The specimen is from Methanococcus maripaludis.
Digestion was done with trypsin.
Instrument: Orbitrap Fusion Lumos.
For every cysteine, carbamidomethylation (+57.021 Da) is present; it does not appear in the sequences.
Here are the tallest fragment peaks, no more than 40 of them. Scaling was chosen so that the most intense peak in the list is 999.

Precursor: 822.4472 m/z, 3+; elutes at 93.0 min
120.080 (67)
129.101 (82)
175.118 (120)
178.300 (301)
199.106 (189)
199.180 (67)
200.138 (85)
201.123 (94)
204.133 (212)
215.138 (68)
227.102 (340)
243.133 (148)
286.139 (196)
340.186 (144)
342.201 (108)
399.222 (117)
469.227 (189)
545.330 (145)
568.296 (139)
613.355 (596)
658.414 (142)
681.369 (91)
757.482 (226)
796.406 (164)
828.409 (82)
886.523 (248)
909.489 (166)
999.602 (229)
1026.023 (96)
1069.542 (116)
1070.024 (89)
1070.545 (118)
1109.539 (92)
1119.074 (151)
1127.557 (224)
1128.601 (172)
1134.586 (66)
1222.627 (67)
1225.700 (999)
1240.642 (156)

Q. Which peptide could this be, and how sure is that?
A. GDLLTEAQLEGIPELEVIDLIGK
Confidence in the match: confident

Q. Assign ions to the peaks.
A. 129.101 y1-H2O, 199.106 internal-PE-CO, 204.133 y2, 215.138 internal-LT, 227.102 internal-PE, 243.133 internal-LE, 286.139 b3, 340.186 internal-IPE, 342.201 internal-DLL, 399.222 b4, 469.227 internal-PELE, 545.330 y5, 568.296 internal-PELEV, 613.355 y11^2, 658.414 y6, 757.482 y7, 828.409 b8, 886.523 y8, 999.602 y9, 1070.545 b10, 1109.539 b11-H2O, 1127.557 b11, 1222.627 b12-H2O, 1225.700 y11, 1240.642 b12

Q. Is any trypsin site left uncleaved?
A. None present.

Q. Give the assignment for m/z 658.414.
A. At m/z 658.414: y6, corresponding to the last 6 residues (IDLIGK), charge 1+.

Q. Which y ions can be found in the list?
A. y2, y5, y6, y7, y8, y9 and y11.

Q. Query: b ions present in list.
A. b3, b4, b8, b10, b11 and b12.